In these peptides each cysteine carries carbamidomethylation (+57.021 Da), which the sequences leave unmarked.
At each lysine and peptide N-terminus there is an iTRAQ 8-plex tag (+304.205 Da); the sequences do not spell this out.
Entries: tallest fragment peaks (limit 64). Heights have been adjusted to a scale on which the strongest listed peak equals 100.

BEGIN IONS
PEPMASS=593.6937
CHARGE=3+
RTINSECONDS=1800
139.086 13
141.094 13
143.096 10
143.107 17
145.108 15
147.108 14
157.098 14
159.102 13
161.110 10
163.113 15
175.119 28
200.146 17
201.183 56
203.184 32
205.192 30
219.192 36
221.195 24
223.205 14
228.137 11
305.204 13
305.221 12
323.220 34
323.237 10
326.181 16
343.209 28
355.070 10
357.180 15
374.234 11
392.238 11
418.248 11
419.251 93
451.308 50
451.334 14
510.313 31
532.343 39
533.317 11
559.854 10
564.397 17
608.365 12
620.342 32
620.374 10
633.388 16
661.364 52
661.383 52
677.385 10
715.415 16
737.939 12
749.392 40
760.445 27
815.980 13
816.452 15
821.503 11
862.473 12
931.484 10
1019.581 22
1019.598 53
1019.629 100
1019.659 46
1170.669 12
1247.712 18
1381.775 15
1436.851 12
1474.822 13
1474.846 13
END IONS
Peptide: NIEVPFKPAR
P(correct): 99%
Elemental formula: C68[13C]14H135N21[15N]2O20; Monoisotopic mass: 1778.0664 Da; Intensity explained: 31%; Bond coverage: 6 of 9; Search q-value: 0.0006; Protein's organism: Felis catus; Neutral mass: 1778.059 Da
Peak identities:
1019.629  y_6
419.251  b_1
661.383  b_3
532.343  b_2
510.313  y_6(2+)
343.209  y_3
175.119  y_1
760.445  b_4
633.388  a_3
326.181  y_3-17
1436.851  b_7
559.854  y_7(2+)

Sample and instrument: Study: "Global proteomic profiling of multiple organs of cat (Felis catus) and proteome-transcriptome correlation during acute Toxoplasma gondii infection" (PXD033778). Sample organism: Felis catus. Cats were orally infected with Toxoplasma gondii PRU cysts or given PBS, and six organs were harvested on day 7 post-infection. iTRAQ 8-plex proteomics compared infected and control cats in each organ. The peptides result from digestion with trypsin. MS instrument: TripleTOF 5600.